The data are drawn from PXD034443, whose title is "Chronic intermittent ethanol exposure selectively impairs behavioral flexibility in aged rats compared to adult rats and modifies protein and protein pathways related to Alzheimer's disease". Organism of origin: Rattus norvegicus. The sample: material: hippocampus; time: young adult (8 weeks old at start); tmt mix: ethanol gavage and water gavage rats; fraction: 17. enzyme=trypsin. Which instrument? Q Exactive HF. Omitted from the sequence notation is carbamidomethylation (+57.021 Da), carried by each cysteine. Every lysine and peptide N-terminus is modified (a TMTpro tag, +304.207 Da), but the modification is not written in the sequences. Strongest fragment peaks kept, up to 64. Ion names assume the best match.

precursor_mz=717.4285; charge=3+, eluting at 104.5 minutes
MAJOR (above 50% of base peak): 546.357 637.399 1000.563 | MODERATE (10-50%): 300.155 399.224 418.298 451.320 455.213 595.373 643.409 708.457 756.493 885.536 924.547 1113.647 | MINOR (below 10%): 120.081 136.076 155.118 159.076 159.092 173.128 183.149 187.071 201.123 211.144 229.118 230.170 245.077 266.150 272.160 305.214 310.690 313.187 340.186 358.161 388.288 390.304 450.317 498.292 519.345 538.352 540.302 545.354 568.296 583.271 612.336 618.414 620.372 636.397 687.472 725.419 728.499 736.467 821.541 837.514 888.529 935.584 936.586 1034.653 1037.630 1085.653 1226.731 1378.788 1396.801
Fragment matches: 451.32 = y1 +K; 637.40 = y2 +W; 736.47 = y3 +V; 837.51 = y4 +T; 924.55 = y5 +S; 1037.63 = y6 +I; 418.30 = b1 +I; 546.36 = b2 +Q; 643.41 = b3 +P; 756.49 = b4 +L; 885.54 = b5 +E; 1000.56 = b6 +D; 1113.65 = b7 +I; 1226.73 = b8 +I; 620.37 = y2-NH3; 310.69 = y2-NH3 2+; 1396.80 = b10-H2O; 390.30 = a1; 728.50 = a4; 1085.65 = a7; 173.13 = int IS-CO; 183.15 = int PL-CO; 201.12 = int IS; 211.14 = int PL; 229.12 = int DI; 245.08 = int ED; 340.19 = int PLE; 358.16 = int LED; 455.21 = int PLED; 568.30 = int PLEDI; 159.09 = imm W; 305.21 = cleaved tag
Putative peptide: IQPLEDIISTVWK
Chance of being right: 99%
Calculated mass: 2149.2644 Da | Share of listed intensity explained: 76% | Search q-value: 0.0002 | Protein: Transcriptional regulator ATRX (Atrx, A0A8I6GFB1) | Protein positions: 2326-2338 | Measured neutral mass: 2149.264 Da